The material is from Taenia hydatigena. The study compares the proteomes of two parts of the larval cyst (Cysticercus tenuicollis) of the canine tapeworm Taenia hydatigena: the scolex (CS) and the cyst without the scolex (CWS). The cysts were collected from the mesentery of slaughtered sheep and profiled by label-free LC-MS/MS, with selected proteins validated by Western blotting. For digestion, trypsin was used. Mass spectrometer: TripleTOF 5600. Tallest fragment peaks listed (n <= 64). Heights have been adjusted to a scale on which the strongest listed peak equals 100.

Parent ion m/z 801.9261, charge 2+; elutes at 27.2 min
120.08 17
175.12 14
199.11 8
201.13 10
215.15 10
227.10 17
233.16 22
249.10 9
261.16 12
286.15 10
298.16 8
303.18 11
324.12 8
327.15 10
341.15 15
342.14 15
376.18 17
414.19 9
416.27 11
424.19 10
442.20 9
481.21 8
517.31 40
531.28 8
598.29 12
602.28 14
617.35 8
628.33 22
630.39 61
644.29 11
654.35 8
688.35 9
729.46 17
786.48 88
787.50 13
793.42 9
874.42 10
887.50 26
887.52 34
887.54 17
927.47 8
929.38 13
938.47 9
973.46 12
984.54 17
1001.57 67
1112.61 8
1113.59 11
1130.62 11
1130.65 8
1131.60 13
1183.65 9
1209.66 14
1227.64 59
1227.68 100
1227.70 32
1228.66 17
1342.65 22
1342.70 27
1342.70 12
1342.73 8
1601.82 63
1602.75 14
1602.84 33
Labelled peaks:
m/z 175.12: y1
m/z 227.10: internal-PE
m/z 233.16: a2
m/z 261.16: b2
m/z 286.15: y2-NH3
m/z 303.18: y2
m/z 341.15: internal-PEN
m/z 376.18: b3
m/z 416.27: y3
m/z 442.20: internal-PENT
m/z 517.31: y4
m/z 602.28: b5
m/z 630.39: y5
m/z 729.46: y6
m/z 786.48: y7
m/z 793.42: prec-NH3²⁺
m/z 887.52: y8
m/z 973.46: b9
m/z 984.54: y9-NH3
m/z 1001.57: y9
m/z 1112.61: y10-H2O
m/z 1113.59: y10-NH3
m/z 1130.62: y10
m/z 1209.66: y11-H2O
m/z 1227.68: y11
m/z 1342.70: y12
m/z 1602.84: prec
Suggested sequence: LFDPENTGVITLQR
Probability correct: 99%
Mods: none; Formula: C71H115N19O23; Error: -2.3 ppm; Backbone bonds with an ion: 12 of 13; Neutral mass: 1601.838 Da; Order not fixed by the main ion series: L1-F2